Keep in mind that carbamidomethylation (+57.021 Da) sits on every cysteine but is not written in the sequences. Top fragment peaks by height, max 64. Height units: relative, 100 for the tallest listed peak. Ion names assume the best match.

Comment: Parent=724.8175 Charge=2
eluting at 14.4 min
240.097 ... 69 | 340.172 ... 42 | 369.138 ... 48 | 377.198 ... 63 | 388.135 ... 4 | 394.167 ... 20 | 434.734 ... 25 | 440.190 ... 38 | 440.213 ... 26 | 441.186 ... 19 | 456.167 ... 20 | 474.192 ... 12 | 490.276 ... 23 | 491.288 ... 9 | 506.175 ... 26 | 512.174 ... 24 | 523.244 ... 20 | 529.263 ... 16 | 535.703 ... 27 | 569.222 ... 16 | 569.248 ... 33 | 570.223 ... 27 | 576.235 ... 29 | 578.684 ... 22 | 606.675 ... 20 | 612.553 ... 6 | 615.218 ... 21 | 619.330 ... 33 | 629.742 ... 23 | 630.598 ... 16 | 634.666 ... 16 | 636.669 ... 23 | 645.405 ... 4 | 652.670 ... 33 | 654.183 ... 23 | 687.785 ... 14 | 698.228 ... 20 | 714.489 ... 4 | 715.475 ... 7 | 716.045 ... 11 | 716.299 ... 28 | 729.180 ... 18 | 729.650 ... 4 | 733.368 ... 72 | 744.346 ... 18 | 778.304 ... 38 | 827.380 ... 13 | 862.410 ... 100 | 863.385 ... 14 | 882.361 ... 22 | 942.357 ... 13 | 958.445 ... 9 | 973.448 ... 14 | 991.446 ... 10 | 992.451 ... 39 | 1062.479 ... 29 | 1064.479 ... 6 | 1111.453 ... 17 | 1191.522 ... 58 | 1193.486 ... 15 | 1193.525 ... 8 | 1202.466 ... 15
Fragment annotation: 377.198 = y3 +TEK | 490.276 = y4 +I | 619.330 = y5 +E | 733.368 = y6 +N | 862.410 = y7 +E | 991.446 = y8 +E | 1062.479 = y9 +A | 1191.522 = y10 +E | 973.448 = y8-H2O | 240.097 = b2-H2O | 369.138 = b3-H2O | 569.222 = b5-H2O | 716.299 = parent-NH3 2+
Best hit: EQEAEENEITEK (prob. 0.99)
Modifications: none
Elemental formula: C58H93N15O28
Precursor mass error: -7.6 ppm
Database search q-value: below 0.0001

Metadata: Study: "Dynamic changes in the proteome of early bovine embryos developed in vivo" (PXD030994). The material is from Bos taurus. Digestion: trypsin. Acquisition instrument: timsTOF Pro.